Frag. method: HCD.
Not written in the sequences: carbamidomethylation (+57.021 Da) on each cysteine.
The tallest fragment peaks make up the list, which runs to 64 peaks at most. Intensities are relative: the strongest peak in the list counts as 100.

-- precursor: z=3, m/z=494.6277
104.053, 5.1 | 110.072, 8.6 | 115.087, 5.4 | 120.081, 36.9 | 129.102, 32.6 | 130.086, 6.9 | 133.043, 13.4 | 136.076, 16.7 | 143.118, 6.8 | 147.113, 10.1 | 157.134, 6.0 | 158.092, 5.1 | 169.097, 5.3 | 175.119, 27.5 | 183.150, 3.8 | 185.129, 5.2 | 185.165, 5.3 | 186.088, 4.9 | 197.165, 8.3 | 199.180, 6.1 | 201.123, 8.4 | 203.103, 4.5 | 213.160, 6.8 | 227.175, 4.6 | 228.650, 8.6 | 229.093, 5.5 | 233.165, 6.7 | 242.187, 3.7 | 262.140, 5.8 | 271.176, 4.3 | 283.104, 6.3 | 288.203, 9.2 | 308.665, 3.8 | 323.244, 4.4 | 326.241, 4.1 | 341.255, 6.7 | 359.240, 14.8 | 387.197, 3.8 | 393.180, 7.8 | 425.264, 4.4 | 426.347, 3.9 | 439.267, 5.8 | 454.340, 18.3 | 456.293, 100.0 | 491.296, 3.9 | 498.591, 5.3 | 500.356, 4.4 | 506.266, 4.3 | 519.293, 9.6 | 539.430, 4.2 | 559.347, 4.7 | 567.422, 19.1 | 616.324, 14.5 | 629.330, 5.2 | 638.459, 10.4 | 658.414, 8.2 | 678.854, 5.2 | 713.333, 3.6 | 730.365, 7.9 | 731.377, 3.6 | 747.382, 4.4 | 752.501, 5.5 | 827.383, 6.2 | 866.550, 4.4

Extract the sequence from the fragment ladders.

The precursor has m/z 494.6277 and charge 3+, which gives a neutral mass of 1480.861 Da.

y ions read from the C-terminal end; the starting point is water plus a proton (19.018):
y1 175.119: +156.101 = R
y2 288.203: +113.084 = L/I
y3 359.240: +71.037 = A
y4 456.293: +97.053 = P
y5 616.324: +160.031 = C(+57.02)
y6 730.365: +114.041 = N
MH+ exceeds the last y ion by 751.50, corresponding to residues left unassigned

The b ions, taken from the N-terminus, build up from a proton (1.007):
b2 242.187: +241.180 = perhaps K + L/I (order unknown)
b3 341.255: +99.068 = V
b4 454.340: +113.085 = L/I
b5 567.422: +113.082 = L/I
b6 638.459: +71.037 = A
b7 752.501: +114.042 = N
b8 866.550: +114.049 = N

Partial sequence: [241.180]VLLANNCPALR. Leu and Ile weigh the same, so both are written L.

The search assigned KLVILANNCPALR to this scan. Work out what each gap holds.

241.180 = KL (calculated 241.179)
Its calculated mass is 1480.855 Da, and the precursor gives 1480.861.

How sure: 0.99
Peaks accounted for:
| m/z | ion |
|---|---|
| 133.043 | immonium C(cam) |
| 157.134 | int(LA-CO) |
| 158.092 | y1-NH3 |
| 169.097 | int(PA) |
| 175.119 | y1 |
| 185.129 | int(LA) |
| 185.165 | int(LV-CO) |
| 186.088 | int(AN) |
| 199.180 | int(IL-CO) |
| 213.160 | int(LV) |
| 227.175 | int(IL) |
| 228.650 | y4^2 |
| 229.093 | int(NN) |
| 242.187 | b2 |
| 271.176 | y2-NH3 |
| 288.203 | y2 |
| 308.665 | y5^2 |
| 323.244 | b3-H2O |
| 326.241 | int(LVI) |
| 341.255 | b3 |
| 359.240 | y3 |
| 425.264 | b8-NH3^2 |
| 426.347 | a4 |
| 439.267 | y4-NH3 |
| 454.340 | b4 |
| 456.293 | y4 |
| 539.430 | a5 |
| 567.422 | b5 |
| 616.324 | y5 |
| 638.459 | b6 |
| 713.333 | y6-NH3 |
| 730.365 | y6 |
| 752.501 | b7 |
| 827.383 | y7-NH3 |
| 866.550 | b8 |